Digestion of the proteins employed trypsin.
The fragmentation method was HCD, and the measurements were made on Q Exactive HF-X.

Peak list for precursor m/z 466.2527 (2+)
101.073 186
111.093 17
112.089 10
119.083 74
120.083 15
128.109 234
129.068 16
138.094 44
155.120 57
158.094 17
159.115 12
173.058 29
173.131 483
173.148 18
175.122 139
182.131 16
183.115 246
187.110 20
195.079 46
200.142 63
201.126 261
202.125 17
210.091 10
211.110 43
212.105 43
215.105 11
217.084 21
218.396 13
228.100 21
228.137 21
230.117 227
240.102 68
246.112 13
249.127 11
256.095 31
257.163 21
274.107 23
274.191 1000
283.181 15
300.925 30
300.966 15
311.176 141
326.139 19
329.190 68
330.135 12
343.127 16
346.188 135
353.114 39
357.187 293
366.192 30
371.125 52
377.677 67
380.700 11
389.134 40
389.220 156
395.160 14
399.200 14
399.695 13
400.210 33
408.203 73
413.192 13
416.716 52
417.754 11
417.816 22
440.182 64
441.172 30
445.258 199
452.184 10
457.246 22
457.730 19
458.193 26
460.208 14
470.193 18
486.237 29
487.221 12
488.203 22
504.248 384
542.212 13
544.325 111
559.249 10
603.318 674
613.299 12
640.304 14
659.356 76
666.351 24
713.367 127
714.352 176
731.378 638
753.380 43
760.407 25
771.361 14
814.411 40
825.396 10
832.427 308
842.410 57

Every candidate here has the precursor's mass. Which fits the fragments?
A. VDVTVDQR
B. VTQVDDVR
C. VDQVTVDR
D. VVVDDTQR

VTQVDDVR, candidate B.

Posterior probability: 0.99
Annotated peaks: {"y1": 175.122, "y2": 274.191, "y3": 389.220, "y4": 504.248, "y5": 603.318, "y6": 731.378, "y6^2": 366.192, "y7": 832.427, "y7^2": 416.716, "b2": 201.126, "b3": 329.190, "y1-NH3": 158.094, "y2-NH3": 257.163, "y4-H2O": 486.237, "y4-NH3": 487.221, "y6-H2O": 713.367, "y6-NH3": 714.352, "y6-H2O^2": 357.187, "y7-H2O": 814.411, "y7-NH3^2": 408.203, "b2-H2O": 183.115, "b3-H2O": 311.176, "b6-H2O": 640.304, "a2": 173.131, "parent-H2O^2": 457.246, "internal-VD-CO": 187.110, "internal-QV-CO": 200.142, "internal-TQ-H2O": 212.105, "internal-VD": 215.105, "internal-QV": 228.137, "internal-TQ": 230.117, "internal-VDD": 330.135, "internal-QVDD": 458.193, "imm. Q": 101.073, "imm. R-NH3": 112.089}